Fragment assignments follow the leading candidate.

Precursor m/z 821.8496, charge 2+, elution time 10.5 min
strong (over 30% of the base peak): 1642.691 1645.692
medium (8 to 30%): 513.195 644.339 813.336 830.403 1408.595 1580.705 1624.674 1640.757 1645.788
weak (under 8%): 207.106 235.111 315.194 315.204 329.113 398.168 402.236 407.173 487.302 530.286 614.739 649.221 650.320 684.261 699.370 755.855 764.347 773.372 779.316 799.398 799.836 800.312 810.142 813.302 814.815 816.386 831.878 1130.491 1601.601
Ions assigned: 315.204 y3 +APK, 402.236 y4 +S, 530.286 y6 +GA, 644.339 y7 +N, 773.372 y8 +E, 830.403 y9 +G, 1130.491 y12 +GNE, 1408.595 y14 +YD, 235.111 b2 +SF, 398.168 b3 +Y, 513.195 b4 +D, 684.261 b6 +GN, 813.302 b7 +E, 813.336 parent-NH3²⁺, 1642.691 parent
Sequences that fit: {"SFYDGNEGENGASAPK": 0.99}
PTMs: none | Monoisotopic mass: 1641.6907 Da | Share of listed intensity explained: 55% | Bonds covered: 10 of 15 | From protein: Uncharacterized protein (Amuc_1985, B2UNT0) | Species: Akkermansia muciniphila | Residues the ladder does not order: S1-F2, G5-N6, G11-A12, A14-K16

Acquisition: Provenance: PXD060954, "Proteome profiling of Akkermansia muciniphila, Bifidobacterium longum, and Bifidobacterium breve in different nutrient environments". Material from Akkermansia muciniphila ATCC BAA-835 was analysed. Conditions of this sample: strain: ATCC BAA-835; treatment: monoculture; medium: BHI base medium; material: cell pellet; time: 24 h. Protease used: trypsin. Instrument: timsTOF Pro.